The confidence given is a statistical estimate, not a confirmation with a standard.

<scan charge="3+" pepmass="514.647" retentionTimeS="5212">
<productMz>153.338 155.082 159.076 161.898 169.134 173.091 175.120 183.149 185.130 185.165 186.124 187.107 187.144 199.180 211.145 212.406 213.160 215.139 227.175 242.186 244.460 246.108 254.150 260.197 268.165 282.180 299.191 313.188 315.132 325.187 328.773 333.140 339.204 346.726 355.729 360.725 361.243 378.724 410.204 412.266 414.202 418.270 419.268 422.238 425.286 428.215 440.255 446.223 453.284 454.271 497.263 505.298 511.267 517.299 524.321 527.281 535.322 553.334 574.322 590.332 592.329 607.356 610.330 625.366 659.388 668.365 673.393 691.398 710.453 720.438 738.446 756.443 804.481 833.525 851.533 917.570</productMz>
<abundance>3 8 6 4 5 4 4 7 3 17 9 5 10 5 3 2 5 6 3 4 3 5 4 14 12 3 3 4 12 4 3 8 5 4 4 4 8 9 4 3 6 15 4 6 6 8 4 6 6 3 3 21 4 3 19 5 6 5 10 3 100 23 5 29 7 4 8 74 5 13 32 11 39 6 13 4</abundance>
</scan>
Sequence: GKGPIATILVSSGTLK 99%
Elemental formula: C69H124N18O21; Cleavages seen: 11 of 15; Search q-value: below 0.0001; Protein: Translation initiation factor IF-2 (infB, Q1LLR6); Species: Cupriavidus metallidurans; Measured neutral mass: 1540.919 Da; Order taken from the database: G1-K2, G3-I5, L15-K16
Marked peaks: 260.197 y2 | 361.243 y3 | 418.270 y4 | 505.298 y5 | 592.329 y6 | 691.398 y7 | 804.481 y8 | 917.570 y9 | 186.124 b2 | 453.284 b5 | 524.321 b6 | 625.366 b7 | 313.188 b7++ | 738.446 b8 | 851.533 b9 | 242.186 y2-H2O | 574.322 y6-H2O | 673.393 y7-H2O | 254.150 b6-NH3++ | 607.356 b7-H2O | 720.438 b8-H2O | 360.725 b8-H2O++ | 833.525 b9-H2O | 425.286 a5 | 710.453 a8 | 155.082 internal GP | 159.076 internal GT | 173.091 internal AT | 183.149 internal PI-CO | 185.130 internal IA | 185.165 internal LV-CO | 187.107 internal VS | 187.144 internal TI-CO | 199.180 internal IL-CO | 211.145 internal PI | 213.160 internal LV | 215.139 internal TI | 227.175 internal IL | 246.108 internal SGT | 268.165 internal GPI | 282.180 internal PIA | 333.140 internal SSGT | 339.204 internal GPIA

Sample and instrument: Organism(s): Cupriavidus metallidurans CH34. Conditions of this sample: medium: Tris-buffered mineral salt medium with sodium gluconate. Protease: trypsin. Data were collected with HCD fragmentation on Orbitrap Exploris 480.